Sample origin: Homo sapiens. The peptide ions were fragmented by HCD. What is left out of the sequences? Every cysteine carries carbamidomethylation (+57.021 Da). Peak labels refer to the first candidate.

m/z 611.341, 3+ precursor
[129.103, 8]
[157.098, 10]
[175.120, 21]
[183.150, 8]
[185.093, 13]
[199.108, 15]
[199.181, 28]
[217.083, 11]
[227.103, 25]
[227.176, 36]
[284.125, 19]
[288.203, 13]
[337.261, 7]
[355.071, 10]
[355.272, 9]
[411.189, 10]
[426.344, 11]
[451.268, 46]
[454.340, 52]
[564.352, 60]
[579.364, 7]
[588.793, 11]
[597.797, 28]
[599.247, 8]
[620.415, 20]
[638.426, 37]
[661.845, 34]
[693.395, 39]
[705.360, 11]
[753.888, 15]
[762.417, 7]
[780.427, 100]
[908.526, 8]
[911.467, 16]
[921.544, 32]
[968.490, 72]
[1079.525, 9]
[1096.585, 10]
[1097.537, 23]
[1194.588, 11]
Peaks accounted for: y1 +R = 175.120 | y2 +L = 288.203 | y3 +Y = 451.268 | y4 +I = 564.352 | y5 +E = 693.395 | y6 +S = 780.427 | y7 +M = 911.467 | y8 +G = 968.490 | y9 +E = 1097.537 | y10 +P = 1194.588 | y10^2 = 597.797 | b3 +KLL = 355.272 | b4 +V = 454.340 | b6 +PS = 638.426 | b9 +PEG = 921.544 | y6-H2O = 762.417 | y9-H2O = 1079.525 | y10-H2O^2 = 588.793 | b3-H2O = 337.261 | b6-H2O = 620.415 | a4 = 426.344 | internal-PS-CO = 157.098 | internal-PS = 185.093 | internal-PE-CO = 199.108 | internal-LL-CO = 199.181 | internal-SE = 217.083 | internal-PE = 227.103 | internal-LL = 227.176 | internal-PEG = 284.125 | internal-PSPE = 411.189 | internal-PSPEGM = 599.247
ID: KLLVPSPEGMSEIYLR
Posterior probability: 99%
Modifications: none
Formula: C83H138N20O24S
Calculated monoisotopic mass: 1830.9914 Da
Explained intensity: 88%
Cleavages seen: 12 of 15
Protein match: Fermitin family homolog 3 (FERMT3, Q86UX7)
Location: 423-438
Protein's organism: Homo sapiens
Observed mass: 1831.001 Da